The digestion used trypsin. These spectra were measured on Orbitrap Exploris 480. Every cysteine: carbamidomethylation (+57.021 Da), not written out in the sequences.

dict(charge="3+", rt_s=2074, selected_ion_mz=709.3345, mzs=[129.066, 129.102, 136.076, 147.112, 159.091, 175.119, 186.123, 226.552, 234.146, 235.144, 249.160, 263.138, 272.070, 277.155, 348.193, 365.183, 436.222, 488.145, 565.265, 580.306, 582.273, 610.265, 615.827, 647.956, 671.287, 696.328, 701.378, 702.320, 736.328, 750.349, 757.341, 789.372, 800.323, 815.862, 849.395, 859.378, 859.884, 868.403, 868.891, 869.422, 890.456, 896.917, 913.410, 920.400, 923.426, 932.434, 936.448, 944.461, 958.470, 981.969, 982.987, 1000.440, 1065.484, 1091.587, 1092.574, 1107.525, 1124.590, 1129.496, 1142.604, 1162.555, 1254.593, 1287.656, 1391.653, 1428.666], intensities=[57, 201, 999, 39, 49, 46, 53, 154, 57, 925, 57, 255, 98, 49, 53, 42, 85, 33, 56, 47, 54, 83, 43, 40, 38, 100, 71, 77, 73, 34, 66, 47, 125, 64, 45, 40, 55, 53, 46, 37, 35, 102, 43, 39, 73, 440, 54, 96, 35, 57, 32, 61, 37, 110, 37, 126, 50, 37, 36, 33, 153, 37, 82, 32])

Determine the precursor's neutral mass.
Applying (m/z − 1.00728) × 3 yields 2124.982 Da.

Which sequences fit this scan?
1) YVAGSAWHFYGGKHEAMSK (confidence 99%)

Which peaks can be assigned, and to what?
y1 147.112 | y2 234.146 | y3 365.183 | y4 436.222 | y5 565.265 | y6 702.320 | y9 944.461 | y10 1107.525 | y11 1254.593 | y12 1391.653 | y12++ 696.328 | y13++ 789.372 | y15++ 868.403 | y16++ 896.917 | y17++ 932.434 | y18++ 981.969 | b2 263.138 | y1-H2O 129.102 | y8-H2O 869.422 | y15-NH3++ 859.884 | y17-H2O++ 923.426 | a2 235.144 | internal AG 129.066 | internal GK 186.123 | immonium Y 136.076 | immonium W 159.091

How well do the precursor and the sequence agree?
theoretical_mz=709.3353; error=-1.1 ppm.

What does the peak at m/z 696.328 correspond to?
m/z 696.328 is labelled y12++, which refers to the last 12 residues (HFYGGKHEAMSK), charge 2+.